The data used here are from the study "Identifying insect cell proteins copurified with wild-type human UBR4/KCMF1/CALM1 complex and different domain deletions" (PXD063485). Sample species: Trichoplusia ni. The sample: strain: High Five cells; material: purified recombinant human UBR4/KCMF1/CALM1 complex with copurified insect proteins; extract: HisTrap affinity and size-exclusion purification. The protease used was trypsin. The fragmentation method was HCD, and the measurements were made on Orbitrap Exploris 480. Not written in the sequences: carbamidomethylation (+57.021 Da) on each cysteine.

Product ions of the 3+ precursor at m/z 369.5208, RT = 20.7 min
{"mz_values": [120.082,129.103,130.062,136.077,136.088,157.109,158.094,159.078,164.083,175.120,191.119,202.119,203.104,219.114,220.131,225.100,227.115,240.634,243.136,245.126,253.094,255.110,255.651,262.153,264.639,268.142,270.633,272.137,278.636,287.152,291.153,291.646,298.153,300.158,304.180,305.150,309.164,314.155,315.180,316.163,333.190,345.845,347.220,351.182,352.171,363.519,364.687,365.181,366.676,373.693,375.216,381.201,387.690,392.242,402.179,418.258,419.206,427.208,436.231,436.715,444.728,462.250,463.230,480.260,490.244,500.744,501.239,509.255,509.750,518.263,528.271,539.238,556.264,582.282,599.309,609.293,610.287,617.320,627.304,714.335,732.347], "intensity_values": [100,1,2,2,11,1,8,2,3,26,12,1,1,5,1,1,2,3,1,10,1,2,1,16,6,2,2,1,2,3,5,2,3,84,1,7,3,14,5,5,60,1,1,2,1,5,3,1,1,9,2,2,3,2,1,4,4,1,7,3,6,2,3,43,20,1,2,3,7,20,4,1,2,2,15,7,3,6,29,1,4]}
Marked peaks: 120.08 (imm. F), 157.11 (y1-H2O), 158.09 (y1-NH3), 159.08 (internal-AS), 175.12 (y1), 191.12 (a2), 219.11 (b2), 225.10 (internal-DH-CO), 240.63 (y4²⁺), 245.13 (y2-NH3), 253.09 (internal-DH), 262.15 (y2), 272.14 (internal-RD), 300.16 (y5-H2O²⁺), 304.18 (internal-FR), 305.15 (b5-H2O²⁺), 309.16 (y5²⁺), 314.16 (b5²⁺), 315.18 (y3-H2O), 316.16 (y3-NH3), 333.19 (y3), 345.85 (y8³⁺), 347.22 (a3), 363.52 (parent-H2O³⁺), 366.68 (y6²⁺), 375.22 (b3), 387.69 (b6²⁺), 419.21 (internal-FRD), 444.73 (y7²⁺), 462.25 (y4-H2O), 463.23 (y4-NH3), 480.26 (y4), 490.24 (b4), 509.26 (y8-H2O²⁺), 509.75 (y8-NH3²⁺), 518.26 (y8²⁺), 556.26 (internal-FRDH), 599.31 (y5-H2O), 609.29 (b5-H2O), 617.32 (y5), 627.30 (b5), 714.34 (y6-H2O), 732.35 (y6)
Candidate: AFRDHFASR - confident
Matched intensity: 84%
Bonds covered: 8 of 8
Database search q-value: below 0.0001
Stretches of unproven order: none